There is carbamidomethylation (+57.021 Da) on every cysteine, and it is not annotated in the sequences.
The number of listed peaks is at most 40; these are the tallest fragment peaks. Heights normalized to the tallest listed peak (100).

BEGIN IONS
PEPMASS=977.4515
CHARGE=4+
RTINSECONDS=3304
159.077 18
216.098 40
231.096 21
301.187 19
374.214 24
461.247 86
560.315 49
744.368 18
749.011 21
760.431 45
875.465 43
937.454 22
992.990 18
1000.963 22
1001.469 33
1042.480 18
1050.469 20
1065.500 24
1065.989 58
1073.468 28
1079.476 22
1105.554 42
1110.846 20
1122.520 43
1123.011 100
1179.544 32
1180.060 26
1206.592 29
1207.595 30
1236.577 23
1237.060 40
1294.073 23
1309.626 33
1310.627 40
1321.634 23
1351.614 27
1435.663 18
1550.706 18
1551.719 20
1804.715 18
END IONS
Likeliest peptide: TGGIGDSRPPSFHPHAGGGSQENLDNDTETDSLVSAQR - strong, 90%
Calculated mass: 3905.7801 Da | Bonds covered: 17 of 37 | From protein: Segment polarity protein dishevelled homolog DVL-3 (DVL3, Q92997) | Residues: 106-143 | Protein's organism: Homo sapiens | Precursor neutral mass: 3905.777 Da
Fragment matches: 159.08: b2, 216.10: b3, 231.10: internal-TE, 374.21: y3, 461.25: y4, 560.32: y5, 744.37: b8, 760.43: y7, 875.47: y8, 1000.96: b21^2+, 1001.47: b21^2+ isotope, 1065.50: b22^2+, 1105.55: y10, 1122.52: b23^2+, 1206.59: y11, 1207.60: y11 isotope, 1236.58: b25^2+, 1309.63: b13, 1310.63: b13 isotope, 1321.63: y12, 1435.66: y13, 1550.71: y14, 1551.72: y14 isotope

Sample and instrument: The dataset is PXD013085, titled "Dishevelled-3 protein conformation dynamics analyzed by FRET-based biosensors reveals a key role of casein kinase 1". Species: Homo sapiens. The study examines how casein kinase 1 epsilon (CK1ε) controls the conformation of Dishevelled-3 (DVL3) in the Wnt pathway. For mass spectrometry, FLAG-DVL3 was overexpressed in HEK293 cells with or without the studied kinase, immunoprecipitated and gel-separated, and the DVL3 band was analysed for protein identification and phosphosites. Sample conditions: strain: HEK293; material: immunoprecipitated FLAG-DVL3 gel band from cells; genotype: FLAG-DVL3 overexpression; extract: TiO2 phosphopeptide enrichment; method: nanoLC-MS/MS DDA HCD, 65 min gradient. The protein sample was treated with trypsin for digestion. The data were collected using HCD fragmentation.